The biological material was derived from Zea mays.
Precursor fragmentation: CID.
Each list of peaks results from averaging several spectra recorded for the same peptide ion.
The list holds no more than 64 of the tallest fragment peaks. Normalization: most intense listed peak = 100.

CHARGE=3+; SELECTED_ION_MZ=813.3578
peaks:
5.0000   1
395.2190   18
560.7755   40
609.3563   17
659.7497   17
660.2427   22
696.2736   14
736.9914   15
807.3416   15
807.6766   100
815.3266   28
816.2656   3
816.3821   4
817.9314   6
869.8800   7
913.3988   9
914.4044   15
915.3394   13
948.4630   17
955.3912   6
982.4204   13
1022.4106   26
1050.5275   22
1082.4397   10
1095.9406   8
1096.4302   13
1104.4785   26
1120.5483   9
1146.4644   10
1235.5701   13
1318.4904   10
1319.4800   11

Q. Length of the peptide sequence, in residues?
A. 23 residues long.

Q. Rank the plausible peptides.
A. TEASSHSDGTTEDATDSHTLFTK
Probability correct: 99%

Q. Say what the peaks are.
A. 395.22 (y3) | 560.78 (y10²⁺) | 609.36 (y5) | 659.75 (b13²⁺) | 660.24 (b13²⁺ M+1) | 807.34 (precursor-H2O³⁺) | 807.68 (precursor-NH3³⁺) | 869.88 (y16²⁺) | 913.40 (y17²⁺) | 915.34 (b18²⁺) | 948.46 (y8) | 1022.41 (b20²⁺) | 1095.94 (b21²⁺) | 1096.43 (b21²⁺ M+1) | 1104.48 (y21²⁺) | 1120.55 (y10) | 1146.46 (b22²⁺) | 1235.57 (y11) | 1318.49 (b13) | 1319.48 (b13 M+1)

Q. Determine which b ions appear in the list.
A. b13, b18, b20, b21 and b22.

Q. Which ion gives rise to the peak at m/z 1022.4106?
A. The ion b20²⁺ accounts for m/z 1022.4106: the first 20 residues (TEASSHSDGTTEDATDSHTL), charge 2+.

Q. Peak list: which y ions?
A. y3, y5, y8, y10, y11, y16, y17 and y21.